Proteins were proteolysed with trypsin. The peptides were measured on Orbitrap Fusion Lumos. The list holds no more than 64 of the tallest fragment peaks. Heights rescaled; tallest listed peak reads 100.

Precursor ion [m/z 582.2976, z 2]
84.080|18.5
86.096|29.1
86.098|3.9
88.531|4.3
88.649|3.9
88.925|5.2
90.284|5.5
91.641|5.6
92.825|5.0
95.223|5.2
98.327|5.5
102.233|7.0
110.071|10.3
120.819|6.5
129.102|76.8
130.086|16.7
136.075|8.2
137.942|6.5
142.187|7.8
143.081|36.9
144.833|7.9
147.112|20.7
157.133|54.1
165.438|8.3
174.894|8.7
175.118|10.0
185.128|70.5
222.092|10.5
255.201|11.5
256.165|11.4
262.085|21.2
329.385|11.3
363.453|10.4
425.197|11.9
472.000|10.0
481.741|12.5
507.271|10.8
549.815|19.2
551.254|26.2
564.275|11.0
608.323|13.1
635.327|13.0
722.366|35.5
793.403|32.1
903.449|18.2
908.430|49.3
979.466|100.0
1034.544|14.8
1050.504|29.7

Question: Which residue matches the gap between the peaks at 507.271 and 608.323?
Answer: The peaks are 101.052 apart, matching threonine (T) with residue mass 101.048.

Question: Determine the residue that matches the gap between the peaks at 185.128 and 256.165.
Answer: The peaks are 71.037 apart, matching alanine (A) with residue mass 71.037.

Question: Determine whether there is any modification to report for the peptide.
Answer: None.

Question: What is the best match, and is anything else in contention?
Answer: LAADANTGTTTK
Certainty: 99%

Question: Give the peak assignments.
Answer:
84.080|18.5 [imm. K-NH3]
86.096|29.1 [imm. L/I]
86.098|3.9 [?]
88.531|4.3 [?]
88.649|3.9 [?]
88.925|5.2 [?]
90.284|5.5 [?]
91.641|5.6 [?]
92.825|5.0 [?]
95.223|5.2 [?]
98.327|5.5 [?]
102.233|7.0 [?]
110.071|10.3 [?]
120.819|6.5 [?]
129.102|76.8 [y1-H2O]
130.086|16.7 [y1-NH3]
136.075|8.2 [?]
137.942|6.5 [?]
142.187|7.8 [?]
143.081|36.9 [internal-AA]
144.833|7.9 [?]
147.112|20.7 [y1]
157.133|54.1 [a2]
165.438|8.3 [?]
174.894|8.7 [?]
175.118|10.0 [?]
185.128|70.5 [b2]
222.092|10.5 [?]
255.201|11.5 [?]
256.165|11.4 [b3]
262.085|21.2 [?]
329.385|11.3 [?]
363.453|10.4 [?]
425.197|11.9 [?]
472.000|10.0 [?]
481.741|12.5 [?]
507.271|10.8 [y5]
549.815|19.2 [?]
551.254|26.2 [?]
564.275|11.0 [?]
608.323|13.1 [y6]
635.327|13.0 [?]
722.366|35.5 [y7]
793.403|32.1 [y8]
903.449|18.2 [?]
908.430|49.3 [y9]
979.466|100.0 [y10]
1034.544|14.8 [?]
1050.504|29.7 [y11]

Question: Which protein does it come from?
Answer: Hemin-binding protein (CTM58_03705, A0A2M8TTK8), residues 303 to 314 (other genes whose proteins hold it: 11).

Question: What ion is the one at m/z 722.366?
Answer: m/z 722.366 is due to y7, that is, the last 7 residues (NTGTTTK), charge 1+.

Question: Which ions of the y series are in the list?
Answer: y1, y5, y6, y7, y8, y9, y10 and y11.